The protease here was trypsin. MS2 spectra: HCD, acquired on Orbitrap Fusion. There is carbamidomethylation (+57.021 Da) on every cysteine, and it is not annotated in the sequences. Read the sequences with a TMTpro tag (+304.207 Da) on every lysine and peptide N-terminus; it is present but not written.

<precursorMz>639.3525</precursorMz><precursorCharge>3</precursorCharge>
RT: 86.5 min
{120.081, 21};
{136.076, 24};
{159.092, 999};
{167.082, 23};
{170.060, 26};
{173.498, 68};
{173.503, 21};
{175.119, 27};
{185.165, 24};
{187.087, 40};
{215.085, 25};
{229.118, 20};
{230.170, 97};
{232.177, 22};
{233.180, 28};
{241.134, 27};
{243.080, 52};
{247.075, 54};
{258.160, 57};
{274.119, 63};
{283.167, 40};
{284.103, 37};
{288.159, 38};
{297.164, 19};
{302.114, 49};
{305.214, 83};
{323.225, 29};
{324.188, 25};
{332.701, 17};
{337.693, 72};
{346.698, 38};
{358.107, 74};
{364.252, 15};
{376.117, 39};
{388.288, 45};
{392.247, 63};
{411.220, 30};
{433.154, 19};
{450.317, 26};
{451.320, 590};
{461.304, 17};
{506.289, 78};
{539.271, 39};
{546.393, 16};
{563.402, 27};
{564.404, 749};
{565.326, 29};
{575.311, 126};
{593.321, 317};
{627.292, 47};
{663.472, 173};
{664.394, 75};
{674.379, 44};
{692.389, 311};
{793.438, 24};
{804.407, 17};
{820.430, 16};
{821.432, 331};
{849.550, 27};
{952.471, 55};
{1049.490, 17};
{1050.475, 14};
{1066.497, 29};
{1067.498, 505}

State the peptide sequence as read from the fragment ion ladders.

A precursor at m/z 639.3525 with charge 3+ means a neutral mass of 1915.036 Da.

y series, C-terminal end first, starting from the mass of water plus a proton (19.018):
y1 451.320: +432.302 = K(+304.21)
y2 564.404: +113.084 = L/I
y3 663.472: +99.068 = V
y4 849.550: +186.078 = W
Between the last y ion and the whole peptide (MH+): 1066.49 = a gap of unknown composition

b series, N-terminal residue first, counted from a proton (1.007):
b1 392.247: +391.240 = S with the terminal +304.21
b2 506.289: +114.042 = N
b3 593.321: +87.032 = S
b4 692.389: +99.068 = V
b5 821.432: +129.043 = E
b6 952.471: +131.039 = M
b7 1067.498: +115.027 = D

Match: SNSVEMDWVLK, calculated mass 1915.037 Da. These steps cannot tell L from I.

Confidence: 99%
Interpreted peaks:
Imm-W	159.092
internal VE	229.118
internal MD	247.075
internal DW-CO	274.119
internal DW	302.114
cleaved tag	305.214
internal EMD-H2O	358.107
a1	364.252
internal EMD	376.117
b1	392.247
internal MDW	433.154
y1	451.320
b2	506.289
y2-H2O	546.393
y2	564.404
a3	565.326
b3-H2O	575.311
b3	593.321
y3	663.472
a4	664.394
b4-H2O	674.379
b4	692.389
a5	793.438
b5-NH3	804.407
b5	821.432
y4	849.550
b6	952.471
b7-H2O	1049.490
b7-NH3	1050.475
b7	1067.498